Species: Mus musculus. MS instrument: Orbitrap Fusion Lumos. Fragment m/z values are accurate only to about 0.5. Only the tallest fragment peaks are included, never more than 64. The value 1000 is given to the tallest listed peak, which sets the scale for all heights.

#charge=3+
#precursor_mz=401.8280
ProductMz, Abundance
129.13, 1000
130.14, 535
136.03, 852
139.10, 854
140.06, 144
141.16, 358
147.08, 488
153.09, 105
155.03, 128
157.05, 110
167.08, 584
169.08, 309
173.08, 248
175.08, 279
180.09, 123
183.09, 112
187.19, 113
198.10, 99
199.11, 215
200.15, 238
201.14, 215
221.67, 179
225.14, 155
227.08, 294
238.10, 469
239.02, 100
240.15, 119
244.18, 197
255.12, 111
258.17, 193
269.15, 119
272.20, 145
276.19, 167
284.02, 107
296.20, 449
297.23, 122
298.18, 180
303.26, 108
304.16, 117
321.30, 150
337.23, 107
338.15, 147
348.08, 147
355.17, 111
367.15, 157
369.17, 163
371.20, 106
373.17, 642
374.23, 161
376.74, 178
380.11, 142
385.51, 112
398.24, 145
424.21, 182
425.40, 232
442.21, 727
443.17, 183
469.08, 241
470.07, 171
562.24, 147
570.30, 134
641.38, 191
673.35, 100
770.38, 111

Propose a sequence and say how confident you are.
S[+79.9663]PAEAKS[+79.9663]PEK
Confidence: near certain
Lower-ranked matches: none

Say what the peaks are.
129.13 -> y1-H2O | 147.08 -> y1 | 167.08 -> b2-H3PO4 | 238.10 -> b3-H3PO4 | 276.19 -> y2 | 355.17 -> y3-H2O | 367.15 -> b4-H3PO4 or b7-H3PO4 2+ | 373.17 -> y3 | 374.23 -> y3 isotope | 442.21 -> y4-H3PO4 | 443.17 -> y4-H3PO4 isotope

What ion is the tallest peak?
m/z 129.13 represents y1-H2O, namely the last residue (K), charge 1+ after loss of water.

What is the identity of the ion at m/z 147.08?
m/z 147.08 = y1; the last residue (K), charge 1+.

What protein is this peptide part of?
Neurofilament heavy polypeptide (Nefh, P19246), residues 783 to 792.

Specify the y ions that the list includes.
y1, y2 and y3.